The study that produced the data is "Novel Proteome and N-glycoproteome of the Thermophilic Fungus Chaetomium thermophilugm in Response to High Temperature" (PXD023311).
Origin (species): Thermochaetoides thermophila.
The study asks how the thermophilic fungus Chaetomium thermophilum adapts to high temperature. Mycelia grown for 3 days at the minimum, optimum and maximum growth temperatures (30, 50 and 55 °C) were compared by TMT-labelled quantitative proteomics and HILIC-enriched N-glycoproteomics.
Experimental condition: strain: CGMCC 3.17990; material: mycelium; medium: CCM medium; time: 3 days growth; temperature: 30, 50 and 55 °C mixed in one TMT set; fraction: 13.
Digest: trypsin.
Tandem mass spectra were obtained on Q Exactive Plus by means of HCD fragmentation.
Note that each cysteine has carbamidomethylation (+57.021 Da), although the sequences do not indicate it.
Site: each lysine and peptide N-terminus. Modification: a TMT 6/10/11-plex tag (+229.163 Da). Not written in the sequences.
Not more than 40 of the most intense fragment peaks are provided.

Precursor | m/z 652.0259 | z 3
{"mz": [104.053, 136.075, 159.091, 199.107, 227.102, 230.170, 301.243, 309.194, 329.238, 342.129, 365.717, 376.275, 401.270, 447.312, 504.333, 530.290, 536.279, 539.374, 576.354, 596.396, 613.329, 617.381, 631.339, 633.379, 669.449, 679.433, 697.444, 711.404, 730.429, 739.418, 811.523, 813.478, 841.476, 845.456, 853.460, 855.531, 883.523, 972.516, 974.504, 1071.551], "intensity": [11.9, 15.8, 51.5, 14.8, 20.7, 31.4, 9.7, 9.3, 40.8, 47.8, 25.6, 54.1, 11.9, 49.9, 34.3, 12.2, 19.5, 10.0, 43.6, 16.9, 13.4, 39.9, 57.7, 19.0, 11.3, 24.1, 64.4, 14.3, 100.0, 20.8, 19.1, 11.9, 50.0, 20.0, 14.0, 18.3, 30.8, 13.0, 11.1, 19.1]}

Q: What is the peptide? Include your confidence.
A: VPLGTWPEDPEQK (prob. 99%)

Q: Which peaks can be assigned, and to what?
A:
376.28,y1
504.33,y2
633.38,y3
730.43,y4
365.72,y4²⁺
845.46,y5
974.50,y6
1071.55,y7
536.28,y7²⁺
329.24,b1
539.37,b3
596.40,b4
697.44,b5
883.52,b6
679.43,b5-H2O
301.24,a1
669.45,a5
855.53,a6
199.11,internal-PE-CO
227.10,internal-PE
342.13,internal-PED
159.09,W immonium
230.17,tag ion
Probable second peptide in the scan: NWTPIMQNYEAK (3+, m/z 651.68): y2 447.31, b2 530.29, y3 576.35, b3 631.34, y4 739.42, b5 841.48, y5 853.46, b6 972.52